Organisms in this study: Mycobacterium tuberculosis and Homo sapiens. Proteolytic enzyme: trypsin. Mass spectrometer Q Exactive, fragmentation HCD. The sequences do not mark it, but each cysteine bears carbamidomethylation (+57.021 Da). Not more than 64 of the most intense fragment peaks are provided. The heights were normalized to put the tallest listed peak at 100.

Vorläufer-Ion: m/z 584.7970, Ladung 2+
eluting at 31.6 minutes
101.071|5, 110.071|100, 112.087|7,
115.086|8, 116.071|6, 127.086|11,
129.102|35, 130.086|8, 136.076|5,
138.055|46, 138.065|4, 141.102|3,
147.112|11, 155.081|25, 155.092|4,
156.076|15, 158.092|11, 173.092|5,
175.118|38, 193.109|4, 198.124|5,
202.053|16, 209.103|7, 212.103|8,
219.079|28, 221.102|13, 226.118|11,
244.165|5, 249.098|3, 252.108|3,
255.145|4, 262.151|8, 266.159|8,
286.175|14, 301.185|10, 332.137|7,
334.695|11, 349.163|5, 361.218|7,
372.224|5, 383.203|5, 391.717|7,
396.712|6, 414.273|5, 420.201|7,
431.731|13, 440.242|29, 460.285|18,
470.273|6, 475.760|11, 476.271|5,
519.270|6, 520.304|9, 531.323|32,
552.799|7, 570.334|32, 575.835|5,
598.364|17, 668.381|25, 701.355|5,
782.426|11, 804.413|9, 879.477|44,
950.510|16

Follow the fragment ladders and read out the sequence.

The precursor m/z of 584.7970 at charge 2+ translates to a neutral mass of 1167.579 Da.

y series, C-terminal end first, starting from the mass of water plus a proton (19.018):
y1 175.118: +156.100 = R
y2 262.151: +87.033 = S
y3 361.218: +99.067 = V
y4 460.285: +99.067 = V
y5 531.323: +71.038 = A
y6 668.381: +137.058 = H
y7 782.426: +114.045 = N
y8 879.477: +97.051 = P
y9 950.510: +71.033 = A
From the last y ion to the whole peptide (MH+): 218.08 = tentatively A + M(+15.99), or M + S, order unknown

So far the sequence reads [gap 218.08]APNHAVVSR, with masses in place of the unread parts.

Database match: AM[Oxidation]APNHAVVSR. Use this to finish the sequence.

AM[Oxidation] weighs 218.073, for the gap of 218.08.
The whole peptide comes to 1167.582 Da, against 1167.579 measured.

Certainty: secure, 99%
Annotated peaks:
175.118	y(1)
262.151	y(2)
361.218	y(3)
460.285	y(4)
531.323	y(5)
668.381	y(6)
334.695	y(6)²⁺
782.426	y(7)
391.717	y(7)²⁺
879.477	y(8)
440.242	y(8)²⁺
950.510	y(9)
475.760	y(9)²⁺
219.079	b(2)
158.092	y(1)-NH3
383.203	y(7)-NH3²⁺
431.731	y(8)-NH3²⁺
155.081	b(2)-CH4SO
226.118	b(3)-CH4SO
552.799	precursor-CH4SO²⁺
209.103	internal-HA
212.103	internal-PN
252.108	internal-NH
286.175	internal-VVS
349.163	internal-PNH
420.201	internal-APNH
110.071	immonium H
112.087	immonium R-NH3